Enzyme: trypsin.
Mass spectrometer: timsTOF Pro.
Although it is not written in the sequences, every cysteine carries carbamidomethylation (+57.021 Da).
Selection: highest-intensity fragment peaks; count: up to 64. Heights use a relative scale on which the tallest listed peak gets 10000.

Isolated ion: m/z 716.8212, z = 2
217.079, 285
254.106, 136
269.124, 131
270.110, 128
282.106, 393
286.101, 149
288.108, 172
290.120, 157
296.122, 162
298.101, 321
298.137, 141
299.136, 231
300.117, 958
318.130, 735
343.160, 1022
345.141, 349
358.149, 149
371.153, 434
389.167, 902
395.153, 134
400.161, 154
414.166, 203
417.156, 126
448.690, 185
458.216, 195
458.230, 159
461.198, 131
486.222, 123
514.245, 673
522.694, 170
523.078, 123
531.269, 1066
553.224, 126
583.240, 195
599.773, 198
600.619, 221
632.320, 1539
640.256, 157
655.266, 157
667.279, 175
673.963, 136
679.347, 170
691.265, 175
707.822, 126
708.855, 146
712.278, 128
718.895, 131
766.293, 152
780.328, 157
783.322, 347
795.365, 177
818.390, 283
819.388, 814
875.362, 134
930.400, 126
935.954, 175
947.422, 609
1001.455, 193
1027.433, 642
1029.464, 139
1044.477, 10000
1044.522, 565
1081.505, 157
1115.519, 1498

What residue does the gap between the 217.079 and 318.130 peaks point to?
The separation is 101.051, consistent with threonine (T) at residue mass 101.048.

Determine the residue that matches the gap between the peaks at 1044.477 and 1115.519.
A difference of 71.042 is observed; it matches alanine (A), residue mass 71.037.

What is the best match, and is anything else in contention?
- TDTAPEGETPMQR | 99%

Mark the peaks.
[(531.269, "y4+"), (632.320, "y5+"), (818.390, "y7+"), (947.422, "y8+"), (1044.477, "y9+"), (1115.519, "y10+"), (217.079, "b2+"), (318.130, "b3+"), (389.167, "b4+"), (486.222, "b5+"), (514.245, "y4-NH3+"), (930.400, "y8-NH3+"), (1027.433, "y9-NH3+"), (599.773, "y11-H2O++"), (300.117, "b3-H2O+"), (371.153, "b4-H2O+"), (783.322, "b8-H2O+"), (707.822, "parent-H2O++")]

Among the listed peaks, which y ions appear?
y4, y5, y7, y8, y9 and y10.

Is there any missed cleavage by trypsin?
No site was missed.

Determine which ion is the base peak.
The peak at m/z 1044.477 is assigned to y9+, which represents the last 9 residues (PEGETPMQR), charge 1+.